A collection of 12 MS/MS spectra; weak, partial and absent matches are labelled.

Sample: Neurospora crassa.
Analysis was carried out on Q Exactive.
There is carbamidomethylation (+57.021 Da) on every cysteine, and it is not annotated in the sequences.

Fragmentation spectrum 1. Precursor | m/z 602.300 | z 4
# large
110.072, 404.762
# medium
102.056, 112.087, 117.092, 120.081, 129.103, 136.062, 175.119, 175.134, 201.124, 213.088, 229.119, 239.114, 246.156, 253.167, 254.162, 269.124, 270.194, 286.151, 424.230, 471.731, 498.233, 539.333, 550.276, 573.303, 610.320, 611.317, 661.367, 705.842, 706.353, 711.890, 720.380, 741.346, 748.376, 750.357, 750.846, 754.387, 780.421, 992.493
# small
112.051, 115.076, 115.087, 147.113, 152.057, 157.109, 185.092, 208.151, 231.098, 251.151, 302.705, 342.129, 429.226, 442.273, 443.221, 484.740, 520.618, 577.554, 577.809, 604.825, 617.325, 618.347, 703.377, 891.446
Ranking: no reliable match

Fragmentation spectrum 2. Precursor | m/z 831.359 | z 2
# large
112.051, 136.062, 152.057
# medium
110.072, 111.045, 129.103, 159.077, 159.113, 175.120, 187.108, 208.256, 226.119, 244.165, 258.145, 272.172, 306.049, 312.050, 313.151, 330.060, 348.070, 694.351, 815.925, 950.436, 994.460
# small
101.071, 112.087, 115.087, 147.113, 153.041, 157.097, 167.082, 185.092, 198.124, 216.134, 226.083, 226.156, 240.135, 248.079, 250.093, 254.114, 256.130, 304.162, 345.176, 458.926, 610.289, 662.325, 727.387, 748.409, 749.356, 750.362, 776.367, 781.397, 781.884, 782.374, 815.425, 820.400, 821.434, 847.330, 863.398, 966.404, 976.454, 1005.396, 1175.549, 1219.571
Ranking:
#1 SVASPQSSASGYTS(ph)PR | highly likely, 90%
#2 SVASPQSSASGYT(ph)SPR | less likely, 5%
Same sequence; the site is what is uncertain.
Monoisotopic mass: 1660.7094 Da
Explained intensity: 20%
Explained peaks for the first candidate: y(1) = 175.120 | y(2) = 272.172 | y(7) = 847.330 | y(9) = 1005.396 | b(2) = 187.108 | b(3) = 258.145 | b(4) = 345.176 | y(6)-98 = 662.325 | y(7)-98 = 749.356 | y(8)-98 = 820.400 | y(10)-98 = 994.460 | y(12)-98 = 1219.571 | y(12)-98^2 = 610.289 | b(3)-18 = 240.135 | a(2) = 159.113 | precursor-98^2 = 782.374 | imm. Q = 101.071 | imm. R-17 = 112.087

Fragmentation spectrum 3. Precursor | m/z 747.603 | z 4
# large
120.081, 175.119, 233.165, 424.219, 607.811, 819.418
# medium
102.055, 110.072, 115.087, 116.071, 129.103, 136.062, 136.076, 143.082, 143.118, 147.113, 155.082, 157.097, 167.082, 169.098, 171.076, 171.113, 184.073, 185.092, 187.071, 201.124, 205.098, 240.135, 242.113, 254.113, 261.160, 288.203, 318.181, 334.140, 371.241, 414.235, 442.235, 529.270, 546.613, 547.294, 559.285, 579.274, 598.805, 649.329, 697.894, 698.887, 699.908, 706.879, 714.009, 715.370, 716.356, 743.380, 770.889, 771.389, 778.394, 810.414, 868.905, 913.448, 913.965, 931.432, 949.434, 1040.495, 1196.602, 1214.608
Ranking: no peptide assigned

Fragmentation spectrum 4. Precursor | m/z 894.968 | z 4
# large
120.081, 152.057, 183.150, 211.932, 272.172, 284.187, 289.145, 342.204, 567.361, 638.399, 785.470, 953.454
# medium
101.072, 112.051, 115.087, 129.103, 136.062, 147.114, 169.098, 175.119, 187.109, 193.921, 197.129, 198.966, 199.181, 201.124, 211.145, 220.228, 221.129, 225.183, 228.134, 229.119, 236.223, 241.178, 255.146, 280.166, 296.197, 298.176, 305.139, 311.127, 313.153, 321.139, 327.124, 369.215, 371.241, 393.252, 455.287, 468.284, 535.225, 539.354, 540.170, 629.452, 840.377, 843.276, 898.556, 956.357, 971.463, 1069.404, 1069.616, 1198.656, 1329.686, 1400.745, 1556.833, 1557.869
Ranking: none found

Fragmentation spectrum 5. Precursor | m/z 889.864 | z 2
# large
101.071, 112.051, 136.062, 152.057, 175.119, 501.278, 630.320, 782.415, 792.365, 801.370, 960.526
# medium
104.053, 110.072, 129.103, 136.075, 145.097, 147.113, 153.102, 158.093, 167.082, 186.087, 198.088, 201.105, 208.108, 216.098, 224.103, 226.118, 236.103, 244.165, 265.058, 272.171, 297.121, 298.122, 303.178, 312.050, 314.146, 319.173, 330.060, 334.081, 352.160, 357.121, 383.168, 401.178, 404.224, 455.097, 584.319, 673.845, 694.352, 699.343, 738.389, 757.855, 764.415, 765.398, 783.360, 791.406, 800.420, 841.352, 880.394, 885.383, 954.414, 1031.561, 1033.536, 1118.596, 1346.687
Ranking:
#1 NAQSMS(ph)SLPTT(ph)PTQR | about even, 40%
#2 NAQSMSS(ph)LPTT(ph)PTQR | about even, 40%
#3 NAQS(ph)MSSLPTT(ph)PTQR | less likely, 10%
Same sequence; the site is what is uncertain.
Explained peaks for the first candidate: y(1) = 175.119 | y(2) = 303.178 | y(3) = 404.224 | y(4) = 501.278 | y(7) = 880.394 | b(2) = 186.087 | b(3) = 314.146 | b(4) = 401.178 | y(5)-98 = 584.319 | y(7)-98 = 782.415 | b(3)-17 = 297.121 | b(4)-18 = 383.168 | a(2) = 158.093 | imm. Q = 101.071 | imm. M = 104.053

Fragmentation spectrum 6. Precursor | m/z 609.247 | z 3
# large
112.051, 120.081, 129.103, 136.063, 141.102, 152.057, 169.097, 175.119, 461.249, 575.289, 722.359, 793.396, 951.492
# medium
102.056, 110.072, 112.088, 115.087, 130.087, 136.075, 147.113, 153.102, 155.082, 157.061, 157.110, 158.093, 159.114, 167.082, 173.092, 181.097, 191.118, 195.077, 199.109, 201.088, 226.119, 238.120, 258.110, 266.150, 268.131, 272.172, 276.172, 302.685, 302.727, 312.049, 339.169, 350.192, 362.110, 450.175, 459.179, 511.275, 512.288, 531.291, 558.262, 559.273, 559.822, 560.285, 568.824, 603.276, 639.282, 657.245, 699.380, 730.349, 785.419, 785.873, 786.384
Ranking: none found

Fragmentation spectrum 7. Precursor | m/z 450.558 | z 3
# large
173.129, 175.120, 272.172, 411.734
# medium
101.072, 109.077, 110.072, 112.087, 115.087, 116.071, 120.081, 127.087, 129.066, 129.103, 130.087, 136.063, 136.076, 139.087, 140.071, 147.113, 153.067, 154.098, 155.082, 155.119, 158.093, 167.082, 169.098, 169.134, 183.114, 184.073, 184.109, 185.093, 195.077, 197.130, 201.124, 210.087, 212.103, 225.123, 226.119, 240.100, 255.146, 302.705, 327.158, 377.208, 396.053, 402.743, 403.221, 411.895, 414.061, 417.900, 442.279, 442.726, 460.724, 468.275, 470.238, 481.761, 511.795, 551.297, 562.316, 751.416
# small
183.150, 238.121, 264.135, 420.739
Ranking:
#1 QTSLPVRES(ph)PR | almost certain, 99%
Monoisotopic mass: 1348.6500 Da
Explained intensity: 35%
Explained peaks: y(1) = 175.120 | y(2) = 272.172 | y(7)^2 = 460.724 | y(1)-17 = 158.093 | y(2)-17 = 255.146 | y(4)-98 = 470.238 | y(7)-98^2 = 411.734 | y(8)-98^2 = 468.275 | y(9)-98^2 = 511.795 | y(10)-98^2 = 562.316 | b(2)-18 = 212.103 | a(1) = 101.072 | precursor-98^3 = 417.900 | imm. R-17 = 112.087

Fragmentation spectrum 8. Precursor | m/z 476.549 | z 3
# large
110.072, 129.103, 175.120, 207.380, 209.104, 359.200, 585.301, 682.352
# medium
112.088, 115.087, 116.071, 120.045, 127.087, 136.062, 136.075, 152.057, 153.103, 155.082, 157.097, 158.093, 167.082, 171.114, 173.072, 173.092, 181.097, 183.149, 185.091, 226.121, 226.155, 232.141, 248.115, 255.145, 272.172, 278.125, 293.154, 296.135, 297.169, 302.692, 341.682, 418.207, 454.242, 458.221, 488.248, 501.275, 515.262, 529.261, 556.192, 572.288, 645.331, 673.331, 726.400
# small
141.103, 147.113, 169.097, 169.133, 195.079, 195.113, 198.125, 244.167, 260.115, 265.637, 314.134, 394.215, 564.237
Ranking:
#1 HAS(ph)PTATPPESPR | about even, 55%
#2 HASPTAT(ph)PPESPR | less likely, 25%
#3 HASPT(ph)ATPPESPR | less likely, 15%
Same sequence; the site is what is uncertain.
Explained peaks for the first candidate: y(1) = 175.120 | y(2) = 272.172 | y(4) = 488.248 | y(5) = 585.301 | y(5)^2 = 293.154 | y(6) = 682.352 | y(6)^2 = 341.682 | b(2) = 209.104 | y(1)-17 = 158.093 | y(2)-17 = 255.145 | b(3)-98 = 278.125 | b(5)-18 = 556.192 | internal-TA-18 = 155.082 | internal-SP-28 = 157.097 | internal-SP-18 = 167.082 | internal-TA = 173.092 | internal-SP = 185.091 | internal-PP = 195.113 | internal-PES = 314.134 | imm. H = 110.072 | imm. R-17 = 112.088

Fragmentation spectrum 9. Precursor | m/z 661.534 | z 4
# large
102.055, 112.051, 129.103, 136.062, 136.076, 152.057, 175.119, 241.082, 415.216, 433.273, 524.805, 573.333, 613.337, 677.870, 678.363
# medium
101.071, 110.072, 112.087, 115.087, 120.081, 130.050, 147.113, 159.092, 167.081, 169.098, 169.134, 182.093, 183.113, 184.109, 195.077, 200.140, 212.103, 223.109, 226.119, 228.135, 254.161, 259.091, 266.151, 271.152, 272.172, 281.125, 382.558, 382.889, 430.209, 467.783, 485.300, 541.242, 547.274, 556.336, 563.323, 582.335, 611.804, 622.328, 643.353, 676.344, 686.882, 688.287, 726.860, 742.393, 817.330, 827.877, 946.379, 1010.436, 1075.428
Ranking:
#1 KWDEEEEES(ph)SAPNS(ph)PVLAPGRR | about even, 55%
#2 KWDEEEEESS(ph)APNS(ph)PVLAPGRR | about even, 45%
Same sequence; the site is what is uncertain.
Explained peaks for the first candidate: y(1) = 175.119 | y(4) = 485.300 | y(5) = 556.336 | y(8)^2 = 433.273 | y(11)^2 = 622.328 | y(11)^3 = 415.216 | b(3) = 430.209 | b(5) = 688.287 | b(6) = 817.330 | b(7) = 946.379 | b(8) = 1075.428 | y(9)-98^2 = 467.783 | y(10)-98^2 = 524.805 | y(11)-98^2 = 573.333 | b(4)-18 = 541.242 | internal-APG = 226.119 | imm. E = 102.055 | imm. R-17 = 112.087 | imm. W = 159.092

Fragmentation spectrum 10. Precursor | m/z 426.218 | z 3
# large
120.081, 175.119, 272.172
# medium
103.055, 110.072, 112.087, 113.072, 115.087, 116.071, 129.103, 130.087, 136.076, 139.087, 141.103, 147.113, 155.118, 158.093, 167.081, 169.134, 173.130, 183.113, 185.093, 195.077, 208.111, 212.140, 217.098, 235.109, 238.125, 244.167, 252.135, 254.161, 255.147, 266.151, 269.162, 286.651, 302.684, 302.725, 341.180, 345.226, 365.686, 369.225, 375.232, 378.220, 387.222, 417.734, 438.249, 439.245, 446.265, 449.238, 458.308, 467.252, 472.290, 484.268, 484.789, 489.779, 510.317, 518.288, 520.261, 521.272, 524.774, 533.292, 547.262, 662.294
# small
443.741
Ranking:
#1 LSRSPSLS(ph)PPR | more likely than not, 80%
#2 LSRS(ph)PSLSPPR | less likely, 10%
#3 LSRSPS(ph)LSPPR | less likely, 5%
Same sequence; the site is what is uncertain.
Explained peaks for the first candidate: y(1) = 175.119 | y(2) = 272.172 | y(3) = 369.225 | y(1)-17 = 158.093 | y(2)-18 = 254.161 | y(2)-17 = 255.147 | y(4)-98 = 438.249 | y(9)-98^2 = 489.779 | y(10)-98^2 = 533.292 | b(2)-18 = 183.113 | a(2) = 173.130 | imm. R-17 = 112.087

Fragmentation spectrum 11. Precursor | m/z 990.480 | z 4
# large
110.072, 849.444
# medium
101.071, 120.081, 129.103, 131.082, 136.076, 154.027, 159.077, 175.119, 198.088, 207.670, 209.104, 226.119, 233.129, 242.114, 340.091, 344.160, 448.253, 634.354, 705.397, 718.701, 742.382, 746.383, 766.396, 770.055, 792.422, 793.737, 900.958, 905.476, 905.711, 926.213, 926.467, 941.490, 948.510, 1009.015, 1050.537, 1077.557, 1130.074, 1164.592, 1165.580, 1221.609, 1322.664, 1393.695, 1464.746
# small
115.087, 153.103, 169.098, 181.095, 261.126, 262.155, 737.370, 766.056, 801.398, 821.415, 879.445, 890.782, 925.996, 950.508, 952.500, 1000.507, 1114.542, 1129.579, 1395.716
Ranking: unknown

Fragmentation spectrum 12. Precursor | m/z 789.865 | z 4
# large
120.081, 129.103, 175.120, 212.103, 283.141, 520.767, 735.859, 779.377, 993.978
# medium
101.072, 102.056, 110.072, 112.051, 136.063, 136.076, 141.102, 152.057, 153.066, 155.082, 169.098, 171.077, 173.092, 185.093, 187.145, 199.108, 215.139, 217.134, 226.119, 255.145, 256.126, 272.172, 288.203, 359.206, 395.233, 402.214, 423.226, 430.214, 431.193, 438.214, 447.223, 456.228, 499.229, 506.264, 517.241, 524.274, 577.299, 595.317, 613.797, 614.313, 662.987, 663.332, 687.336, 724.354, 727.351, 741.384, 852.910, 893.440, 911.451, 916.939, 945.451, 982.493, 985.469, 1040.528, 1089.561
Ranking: none found